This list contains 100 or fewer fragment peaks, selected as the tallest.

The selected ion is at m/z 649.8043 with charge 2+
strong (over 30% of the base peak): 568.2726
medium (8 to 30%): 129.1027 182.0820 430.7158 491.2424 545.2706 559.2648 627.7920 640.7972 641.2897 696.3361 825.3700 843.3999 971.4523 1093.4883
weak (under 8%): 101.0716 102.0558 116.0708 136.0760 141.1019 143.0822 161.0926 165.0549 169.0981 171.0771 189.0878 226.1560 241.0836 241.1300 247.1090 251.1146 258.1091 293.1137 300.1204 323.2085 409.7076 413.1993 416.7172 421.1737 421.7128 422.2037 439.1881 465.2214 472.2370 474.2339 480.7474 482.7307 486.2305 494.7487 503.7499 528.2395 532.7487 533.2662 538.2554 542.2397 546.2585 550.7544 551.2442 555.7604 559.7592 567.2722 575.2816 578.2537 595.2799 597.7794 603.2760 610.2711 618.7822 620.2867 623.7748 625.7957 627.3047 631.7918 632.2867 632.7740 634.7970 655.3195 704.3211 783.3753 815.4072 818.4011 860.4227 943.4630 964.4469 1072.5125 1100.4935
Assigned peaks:
y1+	182.0820
y3+	439.1881
y4+	595.2799
y5+	696.3361
y6+	825.3700
y7++	491.2424
y8++	555.7604
b2+	189.0878
b4+	474.2339
b5+	603.2760
b6+	704.3211
b7+	860.4227
b7++	430.7158
b8++	494.7487
b9++	559.2648
y2-H2O+	293.1137
y3-H2O+	421.1737
y4-NH3+	578.2537
y7-NH3+	964.4469
y7-NH3++	482.7307
y8-NH3+	1093.4883
y9-NH3++	597.7794
b2-H2O+	171.0771
b3-H2O+	300.1204
b7-NH3+	843.3999
b7-H2O++	421.7128
b7-NH3++	422.2037
b8-NH3+	971.4523
b8-NH3++	486.2305
b9-NH3+	1100.4935
b9-NH3++	550.7544
a2+	161.0926
a5+	575.2816
parent-H2O++	640.7972
parent-NH3++	641.2897
int(QE)	258.1091
imm Q	101.0716
imm E	102.0558
imm Y	136.0760
Interpretation: STERETRQEY (99%)
Molecular formula: C52H83N17O22; Calculated mass: 1297.5899 Da; Mass error: +3.2 ppm; Intensity explained: 50%; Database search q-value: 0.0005; Precursor neutral mass: 1297.594 Da; Order taken from the database: S1-T2

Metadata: This sample is of Homo sapiens origin. Enzyme field: none; sample not digested. The instrument was orbitrap.